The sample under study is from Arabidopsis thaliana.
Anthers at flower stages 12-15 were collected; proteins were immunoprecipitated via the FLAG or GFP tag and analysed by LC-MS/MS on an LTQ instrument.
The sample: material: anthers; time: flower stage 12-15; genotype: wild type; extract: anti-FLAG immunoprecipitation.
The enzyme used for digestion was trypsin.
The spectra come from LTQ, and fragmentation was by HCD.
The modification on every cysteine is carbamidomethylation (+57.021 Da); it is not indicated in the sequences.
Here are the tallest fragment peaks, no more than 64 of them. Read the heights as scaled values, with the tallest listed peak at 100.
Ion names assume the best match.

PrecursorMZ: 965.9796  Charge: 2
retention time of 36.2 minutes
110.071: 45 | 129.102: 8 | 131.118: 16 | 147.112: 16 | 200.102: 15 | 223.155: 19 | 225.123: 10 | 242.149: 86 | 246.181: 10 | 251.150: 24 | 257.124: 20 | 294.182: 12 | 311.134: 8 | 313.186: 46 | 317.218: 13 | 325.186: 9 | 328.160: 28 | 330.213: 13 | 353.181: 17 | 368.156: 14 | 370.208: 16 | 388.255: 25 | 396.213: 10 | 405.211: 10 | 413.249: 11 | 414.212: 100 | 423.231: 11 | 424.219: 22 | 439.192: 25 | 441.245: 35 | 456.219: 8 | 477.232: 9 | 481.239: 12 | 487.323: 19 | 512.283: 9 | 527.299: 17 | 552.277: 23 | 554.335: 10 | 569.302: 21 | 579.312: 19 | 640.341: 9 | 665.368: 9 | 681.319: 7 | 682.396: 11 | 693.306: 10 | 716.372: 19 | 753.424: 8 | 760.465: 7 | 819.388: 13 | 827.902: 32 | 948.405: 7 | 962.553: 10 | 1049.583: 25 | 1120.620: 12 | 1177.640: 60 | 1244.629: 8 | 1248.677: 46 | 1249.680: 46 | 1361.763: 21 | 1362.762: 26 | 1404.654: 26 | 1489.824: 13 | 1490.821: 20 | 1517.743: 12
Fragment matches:
147.11: y1 +K
294.18: y2 +F
579.31: y5 +GVE
716.37: y6 +H
1244.63: y11
1404.65: y12 +C
1517.74: y13 +I
827.90: y14++ +H
414.21: b3 +YLH
527.30: b4 +I
819.39: b14++
129.10: y1-H2O
405.21: y3-H2O
481.24: internal-ETIH
110.07: immonium H
Leading candidate: YLHICANETIHGVEFK
Estimated confidence: 99%
Modified residues: only the fixed ones
Formula: C87H131N23O25S
Calculated mass: 1929.9407 Da
Share of listed intensity explained: 27%
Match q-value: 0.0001
Stretches of unproven order: Y1-L2, A6-I10, G12-E14
Probably mixed in: LQAQGALAGASTTSSVVAAVK, 2+, precursor 965.53. Ions: b2 242.15, y2 246.18, b3 313.19, y3 317.22, y4 388.26, b4 441.25, y5 487.32, b6 569.30, b8 753.42, y10 962.55, y11 1049.58, y12 1120.62, y13 1177.64, y14 1248.68, y15 1361.76, y17 1489.82